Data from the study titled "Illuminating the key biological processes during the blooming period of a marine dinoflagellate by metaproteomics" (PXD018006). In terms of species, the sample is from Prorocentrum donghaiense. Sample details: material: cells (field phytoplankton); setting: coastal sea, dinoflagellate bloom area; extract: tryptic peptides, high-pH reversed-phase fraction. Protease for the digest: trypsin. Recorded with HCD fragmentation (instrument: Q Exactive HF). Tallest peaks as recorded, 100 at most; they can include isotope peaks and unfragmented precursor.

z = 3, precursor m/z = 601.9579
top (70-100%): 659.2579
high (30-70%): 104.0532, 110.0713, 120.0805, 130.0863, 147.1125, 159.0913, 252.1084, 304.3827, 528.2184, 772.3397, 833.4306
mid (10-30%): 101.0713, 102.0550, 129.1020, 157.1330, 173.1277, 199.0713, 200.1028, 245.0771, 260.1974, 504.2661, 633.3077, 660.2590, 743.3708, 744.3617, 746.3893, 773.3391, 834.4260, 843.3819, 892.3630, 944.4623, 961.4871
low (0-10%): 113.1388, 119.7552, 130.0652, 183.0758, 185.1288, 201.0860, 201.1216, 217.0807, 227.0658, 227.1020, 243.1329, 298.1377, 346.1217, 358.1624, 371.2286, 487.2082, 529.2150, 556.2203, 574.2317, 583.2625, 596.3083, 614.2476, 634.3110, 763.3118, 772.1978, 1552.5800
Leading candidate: HNFEMLAQSLKDEIE (99%)
Modified residues: none
Calculated mass: 1802.8509 Da
Bond coverage: 8 of 14
Neutral mass: 1802.852 Da
Termini: one end was not made by the enzyme
Residues the ladder does not order: H1-N2, F3-E4, K11-E15
Interpreted peaks:
y5 633.3077
y6 746.3893
y7 833.4306
y8 961.4871
b2 252.1084
b4 528.2184
b5 659.2579
b6 772.3397
b7 843.3819
y2-18 243.1329
y4-18 487.2082
y8-17 944.4623
LA-28 internal 157.1330
SL-28 internal 173.1277
LA internal 185.1288
AQ internal 200.1028
SL internal 201.1216
DE-28 internal 217.0807
DE-18 internal 227.0658
DE internal 245.0771
DEI internal 358.1624
imm. Q 101.0713
imm. E 102.0550
imm. M 104.0532
imm. H 110.0713
imm. F 120.0805
y5 iso1 634.3110
b5 iso1 660.2590
b6 iso1 773.3391